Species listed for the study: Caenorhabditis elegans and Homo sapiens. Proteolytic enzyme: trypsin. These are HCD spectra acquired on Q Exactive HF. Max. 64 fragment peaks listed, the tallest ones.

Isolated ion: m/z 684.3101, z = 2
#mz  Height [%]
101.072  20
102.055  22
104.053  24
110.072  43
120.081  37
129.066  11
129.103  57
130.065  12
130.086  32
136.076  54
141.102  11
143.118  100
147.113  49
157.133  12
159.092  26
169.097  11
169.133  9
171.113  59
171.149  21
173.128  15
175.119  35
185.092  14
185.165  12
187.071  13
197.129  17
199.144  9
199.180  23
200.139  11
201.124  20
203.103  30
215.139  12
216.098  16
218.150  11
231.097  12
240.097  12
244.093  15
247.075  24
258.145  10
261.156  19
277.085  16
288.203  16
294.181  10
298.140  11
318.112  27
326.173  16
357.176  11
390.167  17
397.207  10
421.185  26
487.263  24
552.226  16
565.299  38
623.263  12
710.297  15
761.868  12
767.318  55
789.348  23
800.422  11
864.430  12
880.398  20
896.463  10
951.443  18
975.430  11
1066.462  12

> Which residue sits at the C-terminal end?
Lysine (K)

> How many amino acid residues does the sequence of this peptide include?
It contains 13 residues.

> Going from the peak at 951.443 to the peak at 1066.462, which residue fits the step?
The residue matching the gap of 115.019 is aspartate (D), residue mass 115.027.

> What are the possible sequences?
1. AVMDALGSAMC[Carbamidomethyl]NK - 99%

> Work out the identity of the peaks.
104.053: imm. M
129.103: y1-18
130.086: y1-17
143.118: a2
147.113: y1
171.113: b2
216.098: int GSA
258.145: int LGS
261.156: y2
318.112: int MDA
357.176: int DALG
421.185: y3
552.226: y4
623.263: y5
710.297: y6
767.318: y7
880.398: y8
951.443: y9
1066.462: y10

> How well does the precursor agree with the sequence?
The expected m/z is 684.3094, making the error +1.0 ppm.

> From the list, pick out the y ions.
y1, y2, y3, y4, y5, y6, y7, y8, y9 and y10.

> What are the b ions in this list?
b2.